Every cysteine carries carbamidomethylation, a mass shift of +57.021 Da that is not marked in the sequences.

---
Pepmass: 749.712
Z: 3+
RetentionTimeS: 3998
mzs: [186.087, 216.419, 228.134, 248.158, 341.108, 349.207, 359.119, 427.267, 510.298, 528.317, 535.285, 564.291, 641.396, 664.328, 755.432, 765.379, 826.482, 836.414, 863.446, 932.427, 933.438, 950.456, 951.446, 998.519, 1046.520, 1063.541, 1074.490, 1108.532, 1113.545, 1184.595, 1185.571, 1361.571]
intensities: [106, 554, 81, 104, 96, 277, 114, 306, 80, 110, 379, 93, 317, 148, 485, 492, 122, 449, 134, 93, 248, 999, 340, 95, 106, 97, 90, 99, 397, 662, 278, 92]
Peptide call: KGQITINAGDDAINATEWTTK
Estimated probability: 0.99
Modified residues: none | Calculated monoisotopic mass: 2246.1179 Da | Share of listed intensity explained: 77% | Bonds covered: 15 of 20 | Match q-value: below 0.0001 | Protein match: Carbohydrate-binding domain-containing protein (IGS65_007965, A0AAX1K1I4) | Observed mass: 2246.114 Da
Assigned peaks:
186.087 → internal GQ
228.134 → internal IN
248.158 → y2
349.207 → y3
359.119 → internal AGDD
427.267 → b4
510.298 → b5-H2O
528.317 → b5
535.285 → y4
641.396 → b6
664.328 → y5
755.432 → b7
765.379 → y6
826.482 → b8
836.414 → y7
933.438 → y8-NH3
950.456 → y8
998.519 → b10
1046.520 → y9-NH3
1063.541 → y9
1113.545 → b11
1184.595 → b12

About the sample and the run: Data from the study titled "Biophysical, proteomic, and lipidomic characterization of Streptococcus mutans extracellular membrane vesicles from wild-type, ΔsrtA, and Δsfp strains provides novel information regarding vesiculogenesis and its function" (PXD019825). The sample was sourced from Streptococcus mutans serotype C. Sample details: material: cytoplasmic membrane; medium: Terleckyj defined medium; genotype: sfp deletion. The protease used was trypsin. These spectra were measured on Q Exactive HF.